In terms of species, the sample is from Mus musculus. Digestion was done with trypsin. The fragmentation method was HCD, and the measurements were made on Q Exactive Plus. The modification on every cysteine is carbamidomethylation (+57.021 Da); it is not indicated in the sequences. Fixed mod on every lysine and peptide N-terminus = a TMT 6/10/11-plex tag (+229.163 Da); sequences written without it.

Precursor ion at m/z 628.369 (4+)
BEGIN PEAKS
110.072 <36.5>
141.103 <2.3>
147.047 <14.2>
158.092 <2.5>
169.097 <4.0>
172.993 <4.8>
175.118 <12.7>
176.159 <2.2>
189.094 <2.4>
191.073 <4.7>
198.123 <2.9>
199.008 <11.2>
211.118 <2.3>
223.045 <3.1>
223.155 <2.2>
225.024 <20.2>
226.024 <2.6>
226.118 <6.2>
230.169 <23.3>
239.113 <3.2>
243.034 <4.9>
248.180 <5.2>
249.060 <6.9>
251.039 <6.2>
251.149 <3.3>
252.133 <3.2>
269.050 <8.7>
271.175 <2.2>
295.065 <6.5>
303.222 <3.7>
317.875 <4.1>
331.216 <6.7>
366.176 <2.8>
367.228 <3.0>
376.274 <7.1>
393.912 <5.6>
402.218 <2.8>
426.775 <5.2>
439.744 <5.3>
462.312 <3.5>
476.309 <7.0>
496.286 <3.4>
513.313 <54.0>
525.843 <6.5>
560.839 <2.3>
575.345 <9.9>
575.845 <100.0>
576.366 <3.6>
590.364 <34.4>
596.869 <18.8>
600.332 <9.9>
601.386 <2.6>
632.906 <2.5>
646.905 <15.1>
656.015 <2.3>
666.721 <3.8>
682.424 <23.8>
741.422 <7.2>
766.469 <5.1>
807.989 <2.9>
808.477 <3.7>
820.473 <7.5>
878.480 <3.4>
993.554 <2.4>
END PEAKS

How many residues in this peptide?
Number of residues: 18.

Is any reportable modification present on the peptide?
No modification to report.

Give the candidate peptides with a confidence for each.
HQKVVEIAPATHLDPQLR (confidence 0.99)

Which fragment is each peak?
{"175.118": "y1", "513.313": "y4", "741.422": "y6", "878.480": "y7", "439.744": "y7(2+)", "367.228": "b1", "426.775": "b3(2+)", "476.309": "b4(2+)", "317.875": "b4(3+)", "525.843": "b5(2+)", "590.364": "b6(2+)", "393.912": "b6(3+)", "646.905": "b7(2+)", "682.424": "b8(2+)", "766.469": "b10(2+)", "666.721": "b14(3+)", "158.092": "y1-17", "271.175": "y2-17", "496.286": "y4-17", "807.989": "b11-18(2+)", "808.477": "b11-17(2+)", "141.103": "int AP-28", "169.097": "int AP", "198.123": "int PQ-28", "211.118": "int TH-28", "223.155": "int HL-28", "226.118": "int PQ", "239.113": "int TH", "251.149": "int HL", "366.176": "int HLD", "110.072": "H immonium", "230.169": "tag ion"}

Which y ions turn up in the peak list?
y1, y4, y6 and y7.

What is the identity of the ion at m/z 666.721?
m/z 666.721 is identified as b14(3+), representing the first 14 residues (HQKVVEIAPATHLD), charge 3+.

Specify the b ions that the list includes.
b1, b3, b4, b5, b6, b7, b8, b10 and b14.